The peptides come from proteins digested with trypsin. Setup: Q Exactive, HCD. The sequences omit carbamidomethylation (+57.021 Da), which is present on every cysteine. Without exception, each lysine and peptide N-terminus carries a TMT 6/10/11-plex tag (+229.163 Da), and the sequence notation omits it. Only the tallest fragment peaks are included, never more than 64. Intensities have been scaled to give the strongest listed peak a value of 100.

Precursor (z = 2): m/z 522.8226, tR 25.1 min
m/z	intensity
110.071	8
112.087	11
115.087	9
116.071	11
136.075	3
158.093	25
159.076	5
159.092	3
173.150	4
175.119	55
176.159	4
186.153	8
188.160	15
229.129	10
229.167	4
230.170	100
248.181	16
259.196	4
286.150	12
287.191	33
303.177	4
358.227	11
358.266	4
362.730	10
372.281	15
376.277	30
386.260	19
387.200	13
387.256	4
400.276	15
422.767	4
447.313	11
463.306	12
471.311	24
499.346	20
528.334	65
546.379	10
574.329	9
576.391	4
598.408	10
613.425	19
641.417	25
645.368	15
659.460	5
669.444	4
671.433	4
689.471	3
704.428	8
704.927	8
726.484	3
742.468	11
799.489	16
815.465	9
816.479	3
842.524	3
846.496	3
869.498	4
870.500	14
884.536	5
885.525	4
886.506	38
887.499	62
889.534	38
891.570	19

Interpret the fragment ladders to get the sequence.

Precursor: m/z 522.8226; charge: 2+; neutral mass: 1043.631 Da.

y ladder, starting at 19.018 for water plus a proton, read from the C-terminus:
y1 175.119: +156.101 = R
y ion 303.177: +128.058 = possibly Q, or A + G (order not shown)
y ion 574.329: +271.152 = residues not identified by this step
y ion 645.368: +71.039 = A
From the final y ion to the full peptide (MH+): 399.27 = possibly A + V, or G + L/I, after taking off the terminal +229.16 (order not shown)

Stepping through the b ions from the N-terminus, beginning from a proton (1.007):
b1 287.191: +286.184 = G with the terminal +229.16
b2 400.276: +113.085 = L/I
b3 471.311: +71.035 = A
b4 528.334: +57.023 = G
b5 641.417: +113.083 = L/I
b6 742.468: +101.051 = T
b7 799.489: +57.021 = G
From the last b ion up to MH+ less water: 227.14 = possibly A + R, or L/I + N, or Q + V (order not shown)

Between the cleavages of b 799.489 and y 175.119, by the precursor mass: 71.04 = A

GIAGITGAR is the matched peptide, and its calculated mass is 1043.629 Da. These steps cannot tell L from I.

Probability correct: 99%
Ions assigned: 112.087 -> imm R-17 | 158.093 -> y(1)-17 | 175.119 -> y(1) | 229.129 -> y(2)-17 | 230.170 -> intact tag | 259.196 -> a(1) | 286.150 -> y(3)-17 | 287.191 -> b(1) | 303.177 -> y(3) | 372.281 -> a(2) | 387.200 -> y(4)-17 | 400.276 -> b(2) | 471.311 -> b(3) | 528.334 -> b(4) | 574.329 -> y(6) | 613.425 -> a(5) | 641.417 -> b(5) | 645.368 -> y(7) | 742.468 -> b(6) | 799.489 -> b(7)